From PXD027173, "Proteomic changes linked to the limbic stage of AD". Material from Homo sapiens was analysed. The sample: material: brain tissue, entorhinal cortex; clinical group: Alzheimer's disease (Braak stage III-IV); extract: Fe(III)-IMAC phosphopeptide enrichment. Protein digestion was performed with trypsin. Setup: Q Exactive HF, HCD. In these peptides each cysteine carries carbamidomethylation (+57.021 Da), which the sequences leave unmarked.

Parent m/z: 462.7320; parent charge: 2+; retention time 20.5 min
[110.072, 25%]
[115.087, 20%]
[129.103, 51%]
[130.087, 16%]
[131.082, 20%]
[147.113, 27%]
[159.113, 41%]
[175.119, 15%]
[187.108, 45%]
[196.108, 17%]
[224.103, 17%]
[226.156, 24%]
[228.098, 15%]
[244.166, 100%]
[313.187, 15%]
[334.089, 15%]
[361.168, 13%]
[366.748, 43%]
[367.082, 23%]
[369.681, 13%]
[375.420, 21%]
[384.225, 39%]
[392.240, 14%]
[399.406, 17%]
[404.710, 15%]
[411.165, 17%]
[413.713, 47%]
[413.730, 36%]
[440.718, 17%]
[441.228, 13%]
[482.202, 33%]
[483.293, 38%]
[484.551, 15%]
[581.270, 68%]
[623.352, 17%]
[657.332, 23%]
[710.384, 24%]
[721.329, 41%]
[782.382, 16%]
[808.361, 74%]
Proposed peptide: KNTT[+79.9663]VPGK [0.40]; else AAVAAT[+79.9663]AAAK [0.05]
Neutral mass: 923.449 Da
Peak assignments for the leading candidate: 129.10 y1-H2O; 130.09 y1-NH3; 147.11 y1; 187.11 y2-NH3; 361.17 b6^2; 483.29 y5-H3PO4; 581.27 y5; 623.35 b6-H3PO4; 721.33 b6